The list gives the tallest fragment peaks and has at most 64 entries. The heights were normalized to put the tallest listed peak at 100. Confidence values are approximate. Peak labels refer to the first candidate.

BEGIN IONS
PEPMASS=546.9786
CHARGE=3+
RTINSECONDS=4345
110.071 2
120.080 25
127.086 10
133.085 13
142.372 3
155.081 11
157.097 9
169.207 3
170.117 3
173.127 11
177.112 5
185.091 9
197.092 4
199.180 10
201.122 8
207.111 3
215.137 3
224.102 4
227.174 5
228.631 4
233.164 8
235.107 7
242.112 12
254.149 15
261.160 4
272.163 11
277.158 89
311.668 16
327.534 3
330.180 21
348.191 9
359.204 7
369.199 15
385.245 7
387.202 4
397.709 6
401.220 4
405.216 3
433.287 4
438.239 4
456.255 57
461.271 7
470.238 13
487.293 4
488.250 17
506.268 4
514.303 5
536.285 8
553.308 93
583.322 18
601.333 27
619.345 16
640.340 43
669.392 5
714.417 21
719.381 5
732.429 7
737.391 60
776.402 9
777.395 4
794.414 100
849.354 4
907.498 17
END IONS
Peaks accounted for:
| m/z | ion |
|---|---|
| 794.414 | y8 |
| 553.308 | y5 |
| 277.158 | y5^2+ |
| 737.391 | y7 |
| 456.255 | y4 |
| 640.340 | y6 |
| 601.333 | b6-H2O |
| 120.080 | imm F |
| 714.417 | b7-H2O |
| 330.180 | b3-H2O |
| 907.498 | y9 |
| 311.668 | y6-H2O^2+ |
| 619.345 | b6 |
| 369.199 | y7^2+ |
| 242.112 | int. GPS |
| 155.081 | int. GP |
| 173.127 | a2 |
| 127.086 | int. GP-CO |
| 199.180 | int. LI-CO |
| 185.091 | int. PS |
| 157.097 | int. PS-CO |
| 776.402 | y8-H2O |
| 348.191 | b3 |
| 201.122 | b2 |
| 536.285 | y5-NH3 |
| 233.164 | int. FL-CO |
| 359.204 | y3 |
| 385.245 | int. LGTL |
| 461.271 | b4 |
| 235.107 | int. SF |
| 732.429 | b7 |
| 397.709 | y8^2+ |
| 227.174 | int. LI |
| 719.381 | y7-H2O |
| 224.102 | int. GPS-H2O |
| 261.160 | int. FL |
| 228.631 | y4^2+ |
| 777.395 | y8-NH3 |
| 215.137 | int. TL |
| 405.216 | int. SFLG |
| 207.111 | int. SF-CO |
Putative peptide: ISFLGTLIGPSPPSPR (99%)
Monoisotopic mass: 1637.9141 Da
Error: -0.1 ppm
Cleavages seen: 11 of 15
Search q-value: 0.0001
Precursor neutral mass: 1637.914 Da

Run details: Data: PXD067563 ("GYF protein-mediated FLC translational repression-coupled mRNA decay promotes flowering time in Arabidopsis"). Biological source: Arabidopsis thaliana. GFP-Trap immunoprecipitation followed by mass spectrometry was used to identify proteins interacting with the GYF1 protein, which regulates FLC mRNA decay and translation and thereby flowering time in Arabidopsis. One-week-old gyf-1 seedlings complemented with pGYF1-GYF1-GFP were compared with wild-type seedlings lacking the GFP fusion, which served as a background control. Sample details: material: seedlings; time: 1 week old; genotype: wild type; treatment: GFP-Trap pull-down; extract: GFP-Trap immunoprecipitate, on-bead digest. The protease here was trypsin. MS/MS on Orbitrap Eclipse, fragmentation by HCD.